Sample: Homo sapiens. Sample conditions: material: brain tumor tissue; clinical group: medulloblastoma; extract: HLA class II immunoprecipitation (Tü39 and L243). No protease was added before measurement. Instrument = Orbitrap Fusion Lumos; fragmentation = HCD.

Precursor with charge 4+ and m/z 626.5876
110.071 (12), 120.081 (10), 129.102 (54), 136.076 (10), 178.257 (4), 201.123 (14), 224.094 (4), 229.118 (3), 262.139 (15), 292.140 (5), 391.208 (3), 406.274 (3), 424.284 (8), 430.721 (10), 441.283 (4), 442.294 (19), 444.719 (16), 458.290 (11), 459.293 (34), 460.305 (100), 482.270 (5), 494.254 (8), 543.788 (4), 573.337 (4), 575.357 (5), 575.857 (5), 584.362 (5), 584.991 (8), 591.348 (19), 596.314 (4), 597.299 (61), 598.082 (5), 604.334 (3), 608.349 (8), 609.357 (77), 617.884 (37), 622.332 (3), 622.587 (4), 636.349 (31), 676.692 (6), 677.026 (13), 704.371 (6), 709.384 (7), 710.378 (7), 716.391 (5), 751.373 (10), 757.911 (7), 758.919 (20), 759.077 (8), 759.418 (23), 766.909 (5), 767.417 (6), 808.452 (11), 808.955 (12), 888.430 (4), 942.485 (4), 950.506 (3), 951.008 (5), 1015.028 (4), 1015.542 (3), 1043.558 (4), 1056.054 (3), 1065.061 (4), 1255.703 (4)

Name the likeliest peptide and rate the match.
1) DLPRDPGHVVEQLSRSLQTLKD, 99%

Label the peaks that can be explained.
[(110.071, "immonium H"), (201.123, "a2"), (229.118, "b2"), (262.139, "y2"), (292.140, "internal PGH"), (391.208, "internal PGHV"), (444.719, "b8++"), (482.270, "b4"), (494.254, "b9++"), (543.788, "b10++"), (584.991, "y15+++"), (596.314, "b16+++"), (597.299, "b5"), (604.334, "y5"), (622.332, "parent-NH3++++"), (622.587, "parent-NH3++++ isotope"), (636.349, "y17+++"), (676.692, "b18+++"), (677.026, "b18+++ isotope"), (709.384, "y12++"), (710.378, "b19+++"), (751.373, "b7"), (758.919, "y13++"), (759.077, "y20+++"), (759.418, "y13++ isotope"), (808.452, "y14++"), (808.955, "y14++ isotope"), (888.430, "b8"), (950.506, "b17++"), (951.008, "b17++ isotope"), (1056.054, "b19-H2O++"), (1065.061, "b19++")]

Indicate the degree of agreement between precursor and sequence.
The m/z should be 626.5870 in theory, so the error is +0.9 ppm.